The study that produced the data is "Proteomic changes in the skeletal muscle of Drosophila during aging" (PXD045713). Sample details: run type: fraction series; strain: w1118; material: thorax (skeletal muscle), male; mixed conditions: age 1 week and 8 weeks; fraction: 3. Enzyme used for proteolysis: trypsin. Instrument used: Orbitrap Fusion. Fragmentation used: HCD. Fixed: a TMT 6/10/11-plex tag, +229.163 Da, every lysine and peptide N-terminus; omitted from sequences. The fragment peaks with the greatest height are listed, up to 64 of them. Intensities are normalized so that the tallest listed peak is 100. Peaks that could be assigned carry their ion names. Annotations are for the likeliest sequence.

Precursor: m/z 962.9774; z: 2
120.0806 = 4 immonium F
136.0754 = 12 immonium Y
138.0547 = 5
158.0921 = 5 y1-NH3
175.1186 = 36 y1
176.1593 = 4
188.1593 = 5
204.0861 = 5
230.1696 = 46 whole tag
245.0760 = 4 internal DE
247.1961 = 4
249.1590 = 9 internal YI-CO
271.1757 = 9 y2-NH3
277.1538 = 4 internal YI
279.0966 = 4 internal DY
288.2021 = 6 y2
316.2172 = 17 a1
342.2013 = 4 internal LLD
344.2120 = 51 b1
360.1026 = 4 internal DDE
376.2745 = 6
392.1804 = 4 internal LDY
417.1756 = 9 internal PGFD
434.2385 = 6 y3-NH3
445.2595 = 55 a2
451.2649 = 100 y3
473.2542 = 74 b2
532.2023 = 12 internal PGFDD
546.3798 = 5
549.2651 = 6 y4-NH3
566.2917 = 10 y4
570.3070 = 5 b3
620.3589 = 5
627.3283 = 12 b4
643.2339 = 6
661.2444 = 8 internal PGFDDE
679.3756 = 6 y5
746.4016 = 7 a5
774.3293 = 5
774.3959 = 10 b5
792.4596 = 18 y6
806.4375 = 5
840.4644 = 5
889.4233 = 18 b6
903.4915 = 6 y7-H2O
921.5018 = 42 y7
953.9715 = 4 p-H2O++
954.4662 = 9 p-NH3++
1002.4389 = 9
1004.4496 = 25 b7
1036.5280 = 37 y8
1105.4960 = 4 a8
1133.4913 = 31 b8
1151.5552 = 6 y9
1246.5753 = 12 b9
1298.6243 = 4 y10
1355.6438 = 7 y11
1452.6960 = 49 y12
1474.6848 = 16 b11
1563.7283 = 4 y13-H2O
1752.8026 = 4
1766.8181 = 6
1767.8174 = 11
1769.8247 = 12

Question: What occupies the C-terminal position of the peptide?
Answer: Arginine (R)

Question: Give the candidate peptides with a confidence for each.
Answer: NEPGFDDELLDYIR
Posterior probability: 99%

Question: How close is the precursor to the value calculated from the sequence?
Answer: The m/z calculates to 962.9781, so the error is -0.8 ppm.

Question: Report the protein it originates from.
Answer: SD16468p2 (CG4975-RB, Q8MRX2), residues 302 to 315.